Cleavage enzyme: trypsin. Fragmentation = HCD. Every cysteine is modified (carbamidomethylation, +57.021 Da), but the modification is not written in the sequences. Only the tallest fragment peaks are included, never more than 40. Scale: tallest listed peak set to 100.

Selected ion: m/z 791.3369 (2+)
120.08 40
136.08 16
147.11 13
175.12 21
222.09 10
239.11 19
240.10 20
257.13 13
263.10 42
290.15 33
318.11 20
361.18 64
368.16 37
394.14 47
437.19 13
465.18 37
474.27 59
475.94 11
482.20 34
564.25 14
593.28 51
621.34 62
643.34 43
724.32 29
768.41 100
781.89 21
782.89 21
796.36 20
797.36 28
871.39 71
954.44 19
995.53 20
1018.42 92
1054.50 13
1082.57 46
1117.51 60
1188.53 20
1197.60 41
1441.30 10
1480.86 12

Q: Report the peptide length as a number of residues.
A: The peptide has 13 residues.

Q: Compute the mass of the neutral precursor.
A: A neutral mass of 1580.659 Da follows from (m/z − 1.00728) × 2.

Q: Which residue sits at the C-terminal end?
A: Lysine, K.

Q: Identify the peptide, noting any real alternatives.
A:
#1 FDMAVM(ox)FMSETEK 99%

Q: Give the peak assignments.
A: immonium F at 120.08, y1 at 147.11, b2 at 263.10, internal DMA at 318.11, b3 at 394.14, a4 at 437.19, b4 at 465.18, b5 at 564.25, y5 at 593.28, y6 at 724.32, y7 at 871.39, y8 at 1018.42, y9 at 1117.51, y10 at 1188.53

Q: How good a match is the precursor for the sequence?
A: Theory gives m/z 791.3353; the error is then +2.0 ppm.

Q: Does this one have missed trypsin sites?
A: No missed cleavages.